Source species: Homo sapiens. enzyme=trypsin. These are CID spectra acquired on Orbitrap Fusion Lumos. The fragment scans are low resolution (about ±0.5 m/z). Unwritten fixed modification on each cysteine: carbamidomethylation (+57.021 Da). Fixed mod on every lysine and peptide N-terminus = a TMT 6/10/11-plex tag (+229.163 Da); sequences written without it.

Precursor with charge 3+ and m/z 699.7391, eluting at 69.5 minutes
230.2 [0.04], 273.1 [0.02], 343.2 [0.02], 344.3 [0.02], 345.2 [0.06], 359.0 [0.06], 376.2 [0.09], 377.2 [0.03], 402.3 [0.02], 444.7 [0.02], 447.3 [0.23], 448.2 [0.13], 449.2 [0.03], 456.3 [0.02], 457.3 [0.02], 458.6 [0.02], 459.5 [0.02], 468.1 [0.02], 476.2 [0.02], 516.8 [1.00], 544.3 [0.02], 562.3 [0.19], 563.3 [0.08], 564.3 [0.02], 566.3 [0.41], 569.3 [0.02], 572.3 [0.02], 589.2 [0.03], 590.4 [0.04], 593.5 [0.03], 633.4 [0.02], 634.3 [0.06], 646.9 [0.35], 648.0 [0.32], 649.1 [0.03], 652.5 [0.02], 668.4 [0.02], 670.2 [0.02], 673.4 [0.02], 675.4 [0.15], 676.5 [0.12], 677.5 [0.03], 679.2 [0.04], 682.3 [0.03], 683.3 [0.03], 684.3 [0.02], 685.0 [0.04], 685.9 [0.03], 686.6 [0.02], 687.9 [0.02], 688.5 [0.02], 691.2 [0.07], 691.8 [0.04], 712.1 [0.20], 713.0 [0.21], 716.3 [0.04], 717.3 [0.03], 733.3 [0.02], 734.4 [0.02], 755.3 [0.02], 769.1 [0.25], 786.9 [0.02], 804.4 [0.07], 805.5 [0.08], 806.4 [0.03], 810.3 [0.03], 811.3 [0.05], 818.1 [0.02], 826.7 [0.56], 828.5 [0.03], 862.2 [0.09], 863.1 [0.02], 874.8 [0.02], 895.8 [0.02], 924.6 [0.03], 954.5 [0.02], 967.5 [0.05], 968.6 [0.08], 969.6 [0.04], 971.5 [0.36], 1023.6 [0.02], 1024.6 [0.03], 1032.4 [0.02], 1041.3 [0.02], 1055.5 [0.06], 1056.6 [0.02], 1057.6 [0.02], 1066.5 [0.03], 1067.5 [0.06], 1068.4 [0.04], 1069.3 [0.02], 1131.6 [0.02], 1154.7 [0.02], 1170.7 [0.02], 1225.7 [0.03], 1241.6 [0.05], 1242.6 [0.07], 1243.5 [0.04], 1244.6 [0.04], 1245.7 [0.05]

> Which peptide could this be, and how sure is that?
KESLDVYELDAK (prob. 0.99)

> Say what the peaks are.
516.8 = b5++, 566.3 = b6++, 447.3 = y2, 712.1 = b8++, 562.3 = y3, 675.4 = y4, 376.2 = y1, 563.3 = y3 iso1, 804.4 = y5, 967.5 = y6, 716.3 = b2, 1066.5 = y7, 377.2 = y1 iso1, 402.3 = b3++

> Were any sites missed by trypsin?
Yes; the enzyme missed 1, after K1.

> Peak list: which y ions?
y1, y2, y3, y4, y5, y6 and y7.

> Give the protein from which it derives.
Acid ceramidase (ASAH1, Q13510), residues 299 to 310.

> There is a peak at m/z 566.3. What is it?
The peak at m/z 566.3 belongs to b6++, i.e. the first 6 residues (KESLDV), charge 2+.